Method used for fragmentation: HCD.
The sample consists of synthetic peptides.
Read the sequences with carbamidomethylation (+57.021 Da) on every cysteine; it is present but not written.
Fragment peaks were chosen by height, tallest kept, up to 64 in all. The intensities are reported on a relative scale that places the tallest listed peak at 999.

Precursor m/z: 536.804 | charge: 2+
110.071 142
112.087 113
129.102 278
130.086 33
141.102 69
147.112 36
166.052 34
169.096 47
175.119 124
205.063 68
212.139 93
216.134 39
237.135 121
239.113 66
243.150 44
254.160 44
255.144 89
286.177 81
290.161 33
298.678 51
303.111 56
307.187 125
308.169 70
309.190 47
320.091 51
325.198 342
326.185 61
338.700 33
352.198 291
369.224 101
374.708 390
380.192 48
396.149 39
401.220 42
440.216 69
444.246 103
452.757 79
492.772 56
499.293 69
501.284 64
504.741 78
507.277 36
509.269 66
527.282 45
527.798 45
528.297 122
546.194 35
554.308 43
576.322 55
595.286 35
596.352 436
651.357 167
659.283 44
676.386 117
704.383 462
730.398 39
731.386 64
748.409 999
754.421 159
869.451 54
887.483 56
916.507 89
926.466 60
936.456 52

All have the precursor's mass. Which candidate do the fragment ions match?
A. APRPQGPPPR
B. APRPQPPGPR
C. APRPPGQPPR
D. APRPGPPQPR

C
Series b and y, matched ions: 12 for A, 10 for B, 14 for C and 11 for D.

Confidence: 99%
Fragment annotation:
112.087: imm. R-NH3
141.102: a(2)
169.096: b(2)
175.119: y(1)
254.160: y(2)-H2O
255.144: y(2)-NH3
307.187: b(3)-H2O
308.169: b(3)-NH3
325.198: b(3)
326.185: y(6)^2
352.198: y(3)-NH3
369.224: y(3)
374.708: y(7)^2
380.192: internal-PPGQ
401.220: b(8)^2
444.246: y(8)-NH3^2
452.757: y(8)^2
492.772: y(9)-NH3^2
501.284: y(9)^2
527.798: parent-H2O^2
554.308: y(5)
576.322: b(6)
651.357: y(6)
676.386: a(7)
704.383: b(7)
731.386: y(7)-NH3
748.409: y(7)
887.483: y(8)-NH3